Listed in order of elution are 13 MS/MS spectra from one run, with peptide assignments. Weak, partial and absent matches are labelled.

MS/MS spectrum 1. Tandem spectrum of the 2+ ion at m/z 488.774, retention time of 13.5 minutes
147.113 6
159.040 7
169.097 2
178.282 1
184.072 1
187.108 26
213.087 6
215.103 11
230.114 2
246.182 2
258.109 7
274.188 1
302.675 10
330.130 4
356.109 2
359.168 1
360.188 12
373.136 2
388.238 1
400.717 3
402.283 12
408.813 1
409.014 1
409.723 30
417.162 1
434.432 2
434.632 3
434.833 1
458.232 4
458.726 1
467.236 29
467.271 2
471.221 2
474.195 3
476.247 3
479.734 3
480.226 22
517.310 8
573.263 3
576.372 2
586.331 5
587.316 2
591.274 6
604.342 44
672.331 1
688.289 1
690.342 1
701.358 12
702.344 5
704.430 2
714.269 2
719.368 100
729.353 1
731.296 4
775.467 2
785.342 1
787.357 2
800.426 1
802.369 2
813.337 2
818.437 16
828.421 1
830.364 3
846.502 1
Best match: [Carbamyl]-SAAQTSLKK (confidence 40%); else something else (confidence 60%)
Fragment ions:
| m/z | ion |
|---|---|
| 147.113 | y1 |
| 576.372 | y5 |
| 704.430 | y6 |
| 775.467 | y7 |
| 388.238 | y7(2+) |
| 846.502 | y8 |
| 702.344 | b7 |
| 184.072 | b2-H2O |

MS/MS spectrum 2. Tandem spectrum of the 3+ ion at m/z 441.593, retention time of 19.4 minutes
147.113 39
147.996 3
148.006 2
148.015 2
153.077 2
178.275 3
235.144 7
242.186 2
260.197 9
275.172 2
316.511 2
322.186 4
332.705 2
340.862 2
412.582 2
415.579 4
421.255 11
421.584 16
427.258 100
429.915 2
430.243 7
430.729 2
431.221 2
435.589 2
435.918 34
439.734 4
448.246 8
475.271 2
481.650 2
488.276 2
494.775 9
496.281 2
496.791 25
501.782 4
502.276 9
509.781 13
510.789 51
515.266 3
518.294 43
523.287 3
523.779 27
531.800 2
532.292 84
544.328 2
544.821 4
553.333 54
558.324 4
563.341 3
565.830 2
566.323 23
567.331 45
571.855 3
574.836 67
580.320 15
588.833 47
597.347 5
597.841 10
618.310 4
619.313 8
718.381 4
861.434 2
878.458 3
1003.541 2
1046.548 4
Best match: none found

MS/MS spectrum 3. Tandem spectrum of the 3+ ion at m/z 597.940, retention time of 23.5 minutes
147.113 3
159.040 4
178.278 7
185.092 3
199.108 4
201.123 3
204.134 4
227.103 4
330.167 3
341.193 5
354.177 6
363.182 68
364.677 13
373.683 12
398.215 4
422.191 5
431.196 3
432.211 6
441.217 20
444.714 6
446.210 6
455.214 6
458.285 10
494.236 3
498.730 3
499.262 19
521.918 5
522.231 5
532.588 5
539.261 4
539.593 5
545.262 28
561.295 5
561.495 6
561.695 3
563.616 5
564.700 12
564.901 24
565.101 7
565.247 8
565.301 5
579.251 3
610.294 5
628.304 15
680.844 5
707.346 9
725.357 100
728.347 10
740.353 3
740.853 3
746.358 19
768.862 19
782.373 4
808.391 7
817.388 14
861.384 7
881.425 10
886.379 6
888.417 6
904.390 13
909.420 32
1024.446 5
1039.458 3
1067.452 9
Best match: [Carbamyl]-DPGFRNSSYPETGHGK (confidence 90%)
Formula: C76H110N24O27 | Theoretical neutral mass: 1790.7972 Da | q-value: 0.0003
Fragment ions:
| m/z | ion |
|---|---|
| 147.113 | y1 |
| 204.134 | y2 |
| 341.193 | y3 |
| 398.215 | y4 |
| 499.262 | y5 |
| 628.304 | y6 |
| 725.357 | y7 |
| 363.182 | y7(2+) |
| 888.417 | y8 |
| 444.714 | y8(2+) |
| 740.353 | y13(2+) |
| 768.862 | y14(2+) |
| 817.388 | y15(2+) |
| 545.262 | y15(3+) |
| 159.040 | b1 |
| 904.390 | b8 |
| 1067.452 | b9 |
| 610.294 | y6-H2O |
| 707.346 | y7-H2O |
| 354.177 | y7-H2O(2+) |
| 808.391 | y15-H2O(2+) |
| 886.379 | b8-H2O |
| 1039.458 | a9 |
| 199.108 | int(PE-CO) |
| 227.103 | int(PE) |
| 522.231 | int(PETGH) |
| 579.251 | int(PETGHG) |
| 740.853 | y13(2+) iso1 |

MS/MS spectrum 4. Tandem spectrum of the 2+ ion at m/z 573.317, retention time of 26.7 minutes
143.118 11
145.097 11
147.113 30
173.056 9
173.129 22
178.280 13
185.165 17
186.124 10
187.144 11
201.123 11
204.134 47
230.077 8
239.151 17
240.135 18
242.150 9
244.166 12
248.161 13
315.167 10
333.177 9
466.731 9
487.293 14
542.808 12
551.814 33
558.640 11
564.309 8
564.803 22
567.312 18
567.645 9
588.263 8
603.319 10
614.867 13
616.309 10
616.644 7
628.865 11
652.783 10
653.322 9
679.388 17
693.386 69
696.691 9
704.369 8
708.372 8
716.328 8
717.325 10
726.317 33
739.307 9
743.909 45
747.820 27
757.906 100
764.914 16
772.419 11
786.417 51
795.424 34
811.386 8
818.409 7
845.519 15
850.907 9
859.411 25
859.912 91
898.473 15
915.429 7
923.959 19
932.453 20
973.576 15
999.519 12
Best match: [Carbamyl]-EGATIRNITK (confidence 40%); else something else (confidence 60%)
Fragment ions:
| m/z | ion |
|---|---|
| 147.113 | y1 |
| 248.161 | y2 |
| 845.519 | y7 |
| 973.576 | y9 |
| 487.293 | y9(2+) |
| 173.056 | b1 |
| 230.077 | b2 |
| 898.473 | b8 |
| 999.519 | b9 |
| 564.309 | precursor-H2O(2+) |
| 564.803 | precursor-NH3(2+) |

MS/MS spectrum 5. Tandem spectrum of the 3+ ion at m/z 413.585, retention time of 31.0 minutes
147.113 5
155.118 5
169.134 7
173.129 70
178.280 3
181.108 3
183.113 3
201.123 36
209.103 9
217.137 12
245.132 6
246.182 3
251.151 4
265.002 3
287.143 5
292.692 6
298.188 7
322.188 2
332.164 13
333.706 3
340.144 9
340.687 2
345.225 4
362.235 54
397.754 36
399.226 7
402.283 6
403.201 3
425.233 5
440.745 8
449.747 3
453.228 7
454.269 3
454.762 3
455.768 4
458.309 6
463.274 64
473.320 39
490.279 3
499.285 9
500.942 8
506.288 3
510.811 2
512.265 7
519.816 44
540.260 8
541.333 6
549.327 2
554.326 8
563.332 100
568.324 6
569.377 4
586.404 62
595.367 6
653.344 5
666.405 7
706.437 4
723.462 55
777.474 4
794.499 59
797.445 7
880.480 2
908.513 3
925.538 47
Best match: LSIMAHLARVK (confidence 99%)
Formula: C55H99N17O13S | Theoretical neutral mass: 1237.7329 Da | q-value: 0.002
Fragment ions:
| m/z | ion |
|---|---|
| 147.113 | y1 |
| 246.182 | y2 |
| 402.283 | y3 |
| 473.320 | y4 |
| 586.404 | y5 |
| 723.462 | y6 |
| 362.235 | y6(2+) |
| 794.499 | y7 |
| 397.754 | y7(2+) |
| 925.538 | y8 |
| 463.274 | y8(2+) |
| 519.816 | y9(2+) |
| 563.332 | y10(2+) |
| 201.123 | b2 |
| 653.344 | b6 |
| 569.377 | y5-NH3 |
| 706.437 | y6-NH3 |
| 777.474 | y7-NH3 |
| 908.513 | y8-NH3 |
| 454.762 | y8-NH3(2+) |
| 554.326 | y10-H2O(2+) |
| 183.113 | b2-H2O |
| 173.129 | a2 |
| 181.108 | int(AH-CO) |
| 209.103 | int(AH) |
| 217.137 | int(IM-CO) |
| 245.132 | int(IM) |
| 251.151 | int(HL) |
| 322.188 | int(AHL) |
| 332.164 | int(SIM) |
| 340.144 | int(MAH) |
| 403.201 | int(SIMA) |
| 453.228 | int(IMAH) |

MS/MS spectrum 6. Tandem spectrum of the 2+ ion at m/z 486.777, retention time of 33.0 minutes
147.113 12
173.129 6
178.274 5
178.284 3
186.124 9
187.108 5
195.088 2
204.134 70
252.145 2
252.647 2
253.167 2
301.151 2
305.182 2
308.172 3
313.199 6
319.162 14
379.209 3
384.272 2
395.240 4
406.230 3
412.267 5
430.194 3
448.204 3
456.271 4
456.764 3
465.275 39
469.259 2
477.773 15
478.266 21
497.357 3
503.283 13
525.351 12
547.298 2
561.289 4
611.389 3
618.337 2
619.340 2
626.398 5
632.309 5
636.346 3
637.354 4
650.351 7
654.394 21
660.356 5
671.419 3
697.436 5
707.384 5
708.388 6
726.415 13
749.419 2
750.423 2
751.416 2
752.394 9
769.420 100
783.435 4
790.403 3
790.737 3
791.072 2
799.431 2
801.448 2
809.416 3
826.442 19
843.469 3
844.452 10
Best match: [Carbamyl]-LRVLEDGK (confidence 90%)
Formula: C41H73N13O14 | Theoretical neutral mass: 971.5400 Da | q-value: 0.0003
Fragment ions:
| m/z | ion |
|---|---|
| 147.113 | y1 |
| 204.134 | y2 |
| 319.162 | y3 |
| 448.204 | y4 |
| 561.289 | y5 |
| 660.356 | y6 |
| 313.199 | b2 |
| 412.267 | b3 |
| 525.351 | b4 |
| 654.394 | b5 |
| 769.420 | b6 |
| 826.442 | b7 |
| 186.124 | y2-H2O |
| 187.108 | y2-NH3 |
| 301.151 | y3-H2O |
| 430.194 | y4-H2O |
| 799.431 | y7-NH3 |
| 395.240 | b3-NH3 |
| 751.416 | b6-H2O |
| 752.394 | b6-NH3 |
| 809.416 | b7-NH3 |
| 384.272 | a3 |
| 497.357 | a4 |
| 626.398 | a5 |
| 477.773 | precursor-H2O(2+) |
| 478.266 | precursor-NH3(2+) |

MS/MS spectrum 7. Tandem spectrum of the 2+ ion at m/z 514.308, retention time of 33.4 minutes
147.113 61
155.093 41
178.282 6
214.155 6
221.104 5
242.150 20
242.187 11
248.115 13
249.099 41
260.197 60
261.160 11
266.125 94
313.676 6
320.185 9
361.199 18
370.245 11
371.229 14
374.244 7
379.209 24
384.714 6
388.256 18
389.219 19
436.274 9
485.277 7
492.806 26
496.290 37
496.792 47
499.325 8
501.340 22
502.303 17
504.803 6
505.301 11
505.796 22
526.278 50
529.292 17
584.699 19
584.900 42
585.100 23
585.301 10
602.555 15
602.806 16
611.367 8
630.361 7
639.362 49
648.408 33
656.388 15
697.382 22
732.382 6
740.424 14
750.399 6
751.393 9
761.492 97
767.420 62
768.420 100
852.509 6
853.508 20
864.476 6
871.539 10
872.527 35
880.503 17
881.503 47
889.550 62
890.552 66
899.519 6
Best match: HQLFLQLK with an M+1 precursor (confidence 90%)
Formula: C49H79N13O11 | Theoretical neutral mass: 1025.6022 Da
Fragment ions:
| m/z | ion |
|---|---|
| 147.113 | y1 |
| 260.197 | y2 |
| 388.256 | y3 |
| 501.340 | y4 |
| 648.408 | y5 |
| 761.492 | y6 |
| 889.550 | y7 |
| 266.125 | b2 |
| 379.209 | b3 |
| 526.278 | b4 |
| 639.362 | b5 |
| 320.185 | b5(2+) |
| 767.420 | b6 |
| 880.503 | b7 |
| 242.187 | y2-H2O |
| 370.245 | y3-H2O |
| 371.229 | y3-NH3 |
| 872.527 | y7-NH3 |
| 248.115 | b2-H2O |
| 249.099 | b2-NH3 |
| 361.199 | b3-H2O |
| 750.399 | b6-NH3 |
| 611.367 | a5 |
| 852.509 | a7 |
| 504.803 | precursor-H2O(2+) |
| 214.155 | int(QL-CO) |
| 242.150 | int(QL) |
| 261.160 | int(LF) |
| 374.244 | int(LFL) |
| 389.219 | int(QLF) |
| 502.303 | int(QLFL) |
| 505.301 | precursor-H2O(2+) iso1 |
| 768.420 | b6 iso1 |
| 853.508 | a7 iso1 |
| 881.503 | b7 iso1 |
| 890.552 | y7 iso1 |

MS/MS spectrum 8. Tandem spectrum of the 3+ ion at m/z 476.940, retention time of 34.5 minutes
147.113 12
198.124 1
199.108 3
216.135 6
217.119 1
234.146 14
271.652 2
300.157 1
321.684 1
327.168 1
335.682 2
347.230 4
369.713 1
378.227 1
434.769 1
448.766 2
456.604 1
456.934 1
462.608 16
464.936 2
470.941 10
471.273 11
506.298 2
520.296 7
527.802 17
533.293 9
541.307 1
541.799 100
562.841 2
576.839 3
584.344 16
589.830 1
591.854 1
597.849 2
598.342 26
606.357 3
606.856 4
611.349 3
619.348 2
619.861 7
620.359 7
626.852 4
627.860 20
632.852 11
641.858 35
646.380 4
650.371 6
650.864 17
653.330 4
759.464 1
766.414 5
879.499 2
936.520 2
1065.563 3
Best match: [Carbamyl]-WRRQIIGEISK (confidence 65%); else something else (confidence 35%)
Fragment ions:
| m/z | ion |
|---|---|
| 147.113 | y1 |
| 234.146 | y2 |
| 347.230 | y3 |
| 533.293 | y5 |
| 646.380 | y6 |
| 759.464 | y7 |
| 271.652 | b3(2+) |
| 335.682 | b4(2+) |
| 448.766 | b6(2+) |
| 541.799 | b8(2+) |
| 598.342 | b9(2+) |
| 641.858 | b10(2+) |
| 216.135 | y2-H2O |
| 217.119 | y2-NH3 |
| 591.854 | y10-NH3(2+) |
| 653.330 | b4-NH3 |
| 327.168 | b4-NH3(2+) |
| 766.414 | b5-NH3 |
| 879.499 | b6-NH3 |
| 936.520 | b7-NH3 |
| 1065.563 | b8-NH3 |
| 589.830 | b9-NH3(2+) |
| 632.852 | b10-H2O(2+) |
| 470.941 | precursor-H2O(3+) |
| 300.157 | int(IGE) |
| 471.273 | precursor-H2O(3+) iso1 |

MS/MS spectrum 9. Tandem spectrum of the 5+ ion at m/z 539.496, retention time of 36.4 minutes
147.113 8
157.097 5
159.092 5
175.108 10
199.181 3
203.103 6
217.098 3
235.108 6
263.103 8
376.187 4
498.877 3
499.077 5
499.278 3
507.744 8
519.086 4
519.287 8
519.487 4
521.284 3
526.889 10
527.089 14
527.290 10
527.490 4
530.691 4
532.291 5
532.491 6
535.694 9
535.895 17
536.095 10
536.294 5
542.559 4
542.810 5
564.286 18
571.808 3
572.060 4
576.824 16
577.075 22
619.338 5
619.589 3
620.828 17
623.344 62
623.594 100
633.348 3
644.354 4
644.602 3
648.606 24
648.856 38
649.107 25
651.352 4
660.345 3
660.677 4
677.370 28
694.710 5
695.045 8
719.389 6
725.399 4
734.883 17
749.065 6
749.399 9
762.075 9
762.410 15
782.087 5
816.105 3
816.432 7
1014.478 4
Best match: no confident match

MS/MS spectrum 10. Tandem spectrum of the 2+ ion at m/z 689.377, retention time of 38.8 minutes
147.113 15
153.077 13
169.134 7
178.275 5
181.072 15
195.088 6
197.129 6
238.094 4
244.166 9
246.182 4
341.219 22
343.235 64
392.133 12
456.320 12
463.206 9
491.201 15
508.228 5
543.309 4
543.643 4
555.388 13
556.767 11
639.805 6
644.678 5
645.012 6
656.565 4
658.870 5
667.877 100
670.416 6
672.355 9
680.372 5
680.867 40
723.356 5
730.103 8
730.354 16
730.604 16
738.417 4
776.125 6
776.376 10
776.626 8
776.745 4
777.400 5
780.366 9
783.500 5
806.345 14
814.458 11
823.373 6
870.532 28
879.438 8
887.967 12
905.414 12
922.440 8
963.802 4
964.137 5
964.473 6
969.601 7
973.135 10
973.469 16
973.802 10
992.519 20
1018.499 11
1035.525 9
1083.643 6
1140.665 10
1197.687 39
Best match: [Carbamyl]-HGGNVSLDVLPVK (confidence 90%)
Formula: C60H100N18O19 | Theoretical neutral mass: 1376.7412 Da | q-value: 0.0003 | Protein match: Centrosomal protein of 192 kDa (CEP192, Q8TEP8)
Fragment ions:
| m/z | ion |
|---|---|
| 147.113 | y1 |
| 246.182 | y2 |
| 343.235 | y3 |
| 456.320 | y4 |
| 555.388 | y5 |
| 670.416 | y6 |
| 783.500 | y7 |
| 870.532 | y8 |
| 969.601 | y9 |
| 1083.643 | y10 |
| 1140.665 | y11 |
| 1197.687 | y12 |
| 181.072 | b1 |
| 238.094 | b2 |
| 508.228 | b5 |
| 823.373 | b8 |
| 922.440 | b9 |
| 1035.525 | b10 |
| 392.133 | b4-NH3 |
| 491.201 | b5-NH3 |
| 806.345 | b8-NH3 |
| 905.414 | b9-NH3 |
| 1018.499 | b10-NH3 |
| 153.077 | a1 |
| 680.372 | precursor-H2O(2+) |
| 680.867 | precursor-NH3(2+) |
| 169.134 | int(PV-CO) |
| 197.129 | int(PV) |

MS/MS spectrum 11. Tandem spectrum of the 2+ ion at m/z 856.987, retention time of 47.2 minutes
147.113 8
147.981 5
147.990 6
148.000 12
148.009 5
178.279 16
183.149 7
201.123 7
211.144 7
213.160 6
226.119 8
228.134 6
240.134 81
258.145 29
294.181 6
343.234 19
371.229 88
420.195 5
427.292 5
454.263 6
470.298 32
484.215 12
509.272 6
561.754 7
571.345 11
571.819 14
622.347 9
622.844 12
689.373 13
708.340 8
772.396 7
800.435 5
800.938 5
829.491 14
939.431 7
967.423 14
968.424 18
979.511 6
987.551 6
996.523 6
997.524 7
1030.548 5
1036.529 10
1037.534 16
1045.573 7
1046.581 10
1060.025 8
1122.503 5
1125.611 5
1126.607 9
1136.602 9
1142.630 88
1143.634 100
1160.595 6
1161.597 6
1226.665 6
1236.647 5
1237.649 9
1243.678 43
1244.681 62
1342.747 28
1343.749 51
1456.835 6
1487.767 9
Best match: [Carbamyl]-TLIVTPGSLVNNWKK (confidence 90%)
Formula: C78H129N21O22 | Theoretical neutral mass: 1711.9621 Da | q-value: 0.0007 | Protein match: DNA repair and recombination protein RAD54B (RAD54B, Q9Y620)
Fragment ions:
| m/z | ion |
|---|---|
| 147.113 | y1 |
| 689.373 | y5 |
| 1045.573 | y9 |
| 1142.630 | y10 |
| 571.819 | y10(2+) |
| 1243.678 | y11 |
| 622.347 | y11(2+) |
| 1342.747 | y12 |
| 258.145 | b2 |
| 371.229 | b3 |
| 470.298 | b4 |
| 571.345 | b5 |
| 1125.611 | y10-NH3 |
| 240.134 | b2-H2O |
| 343.234 | a3 |
| 201.123 | int(VT) |
| 213.160 | int(IV) |
| 427.292 | int(LIVT) |
| 454.263 | int(PGSLV) |
| 622.844 | y11(2+) iso1 |
| 1143.634 | y10 iso1 |
| 1244.681 | y11 iso1 |

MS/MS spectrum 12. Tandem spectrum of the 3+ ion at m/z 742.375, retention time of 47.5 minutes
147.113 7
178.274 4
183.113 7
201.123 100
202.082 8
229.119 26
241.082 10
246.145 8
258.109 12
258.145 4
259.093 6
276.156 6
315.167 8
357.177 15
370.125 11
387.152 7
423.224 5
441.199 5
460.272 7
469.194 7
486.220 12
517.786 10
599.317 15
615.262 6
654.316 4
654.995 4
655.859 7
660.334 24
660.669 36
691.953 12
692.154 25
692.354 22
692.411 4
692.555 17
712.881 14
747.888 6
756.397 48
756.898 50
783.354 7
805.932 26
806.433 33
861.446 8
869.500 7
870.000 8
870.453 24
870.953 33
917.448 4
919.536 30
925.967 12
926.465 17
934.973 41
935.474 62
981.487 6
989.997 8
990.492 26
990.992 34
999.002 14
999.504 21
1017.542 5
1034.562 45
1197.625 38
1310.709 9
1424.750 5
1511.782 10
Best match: DLQEEVSNLYN[Deamidated]NIRLFEK (confidence 99%)
Formula: C98H153N25O34 | Theoretical neutral mass: 2224.1012 Da | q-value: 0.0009
Fragment ions:
| m/z | ion |
|---|---|
| 147.113 | y1 |
| 276.156 | y2 |
| 423.224 | y3 |
| 692.411 | y5 |
| 919.536 | y7 |
| 460.272 | y7(2+) |
| 1034.562 | y8 |
| 517.786 | y8(2+) |
| 1197.625 | y9 |
| 599.317 | y9(2+) |
| 1310.709 | y10 |
| 655.859 | y10(2+) |
| 1424.750 | y11 |
| 712.881 | y11(2+) |
| 1511.782 | y12 |
| 756.397 | y12(2+) |
| 805.932 | y13(2+) |
| 870.453 | y14(2+) |
| 934.973 | y15(2+) |
| 999.002 | y16(2+) |
| 229.119 | b2 |
| 357.177 | b3 |
| 486.220 | b4 |
| 615.262 | b5 |
| 258.145 | y2-H2O |
| 1017.542 | y8-NH3 |
| 747.888 | y12-NH3(2+) |
| 861.446 | y14-H2O(2+) |
| 925.967 | y15-H2O(2+) |
| 926.465 | y15-NH3(2+) |
| 989.997 | y16-H2O(2+) |
| 990.492 | y16-NH3(2+) |
| 469.194 | b4-NH3 |
| 783.354 | b7-H2O |
| 201.123 | a2 |
| 202.082 | int(SN) |
| 241.082 | int(EE-H2O) |
| 258.109 | int(QE) |
| 259.093 | int(EE) |
| 315.167 | int(SNL) |
| 387.152 | int(QEE) |
| 756.898 | y12(2+) iso1 |
| 806.433 | y13(2+) iso1 |
| 870.953 | y14(2+) iso1 |
| 935.474 | y15(2+) iso1 |
| 990.992 | y16-NH3(2+) iso1 |
| 999.504 | y16(2+) iso1 |

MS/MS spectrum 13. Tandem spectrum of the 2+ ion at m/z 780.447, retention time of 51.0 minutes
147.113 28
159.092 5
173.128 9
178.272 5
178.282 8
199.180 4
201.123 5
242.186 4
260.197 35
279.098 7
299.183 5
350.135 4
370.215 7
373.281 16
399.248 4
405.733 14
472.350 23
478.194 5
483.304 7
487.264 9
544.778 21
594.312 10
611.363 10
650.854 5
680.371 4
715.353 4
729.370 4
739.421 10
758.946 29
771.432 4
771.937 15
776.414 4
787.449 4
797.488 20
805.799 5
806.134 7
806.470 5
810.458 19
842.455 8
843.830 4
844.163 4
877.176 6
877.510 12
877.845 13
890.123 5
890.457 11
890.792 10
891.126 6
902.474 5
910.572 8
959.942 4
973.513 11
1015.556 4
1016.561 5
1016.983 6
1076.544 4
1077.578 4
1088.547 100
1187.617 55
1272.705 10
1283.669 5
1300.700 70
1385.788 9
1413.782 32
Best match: [Carbamyl]-VRALQQAYDVLIK (confidence 45%); else something else (confidence 55%)
Fragment ions:
| m/z | ion |
|---|---|
| 147.113 | y1 |
| 260.197 | y2 |
| 373.281 | y3 |
| 472.350 | y4 |
| 299.183 | b2 |
| 483.304 | b4 |
| 611.363 | b5 |
| 739.421 | b6 |
| 810.458 | b7 |
| 405.733 | b7(2+) |
| 973.513 | b8 |
| 487.264 | b8(2+) |
| 1088.547 | b9 |
| 544.778 | b9(2+) |
| 1187.617 | b10 |
| 594.312 | b10(2+) |
| 1300.700 | b11 |
| 650.854 | b11(2+) |
| 1413.782 | b12 |
| 242.186 | y2-H2O |
| 1283.669 | b11-NH3 |
| 1272.705 | a11 |
| 1385.788 | a12 |
| 771.937 | precursor-NH3(2+) |
| 279.098 | int(YD) |
| 350.135 | int(AYD) |
| 478.194 | int(QAYD) |

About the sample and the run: Species listed for the study: Homo sapiens and Mus musculus. Sample conditions: genotype: JMJD5 catalytically dead mutant. Enzyme used for proteolysis: trypsin. Fragmentation: HCD; instrument: Orbitrap Fusion Lumos.